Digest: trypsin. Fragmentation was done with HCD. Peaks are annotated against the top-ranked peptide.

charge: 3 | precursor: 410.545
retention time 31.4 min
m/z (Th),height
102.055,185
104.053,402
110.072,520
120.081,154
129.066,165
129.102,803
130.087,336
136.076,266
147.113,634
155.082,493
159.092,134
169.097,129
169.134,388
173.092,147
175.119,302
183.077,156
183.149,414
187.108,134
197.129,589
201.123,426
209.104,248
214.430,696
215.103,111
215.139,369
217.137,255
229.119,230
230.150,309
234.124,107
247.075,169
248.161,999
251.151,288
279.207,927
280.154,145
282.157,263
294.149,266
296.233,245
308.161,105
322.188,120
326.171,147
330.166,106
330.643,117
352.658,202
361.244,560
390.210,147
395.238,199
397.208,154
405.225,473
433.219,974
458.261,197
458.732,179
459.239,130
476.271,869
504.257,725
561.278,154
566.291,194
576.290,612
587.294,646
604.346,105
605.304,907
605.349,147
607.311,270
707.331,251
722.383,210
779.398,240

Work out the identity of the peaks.
147.113 = y1, 248.161 = y2, 361.244 = y3, 476.271 = y4, 607.311 = y5, 779.398 = y7, 458.732 = y8++, 129.102 = y1-H2O, 130.087 = y1-NH3, 230.150 = y2-H2O, 458.261 = y4-H2O, 183.077 = b2-H2O, 433.219 = b4-H2O, 504.257 = b5-H2O, 605.304 = b6-H2O, 102.055 = a1, 173.092 = a2, 197.129 = internal LT-H2O, 201.123 = internal DL-CO, 209.104 = internal HA, 215.139 = internal LT, 229.119 = internal DL, 247.075 = internal MD, 251.151 = internal LH, 322.188 = internal ALH, 330.166 = internal DLT, 104.053 = immonium M, 110.072 = immonium H

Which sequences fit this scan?
EALHATMDLTK, probability 99%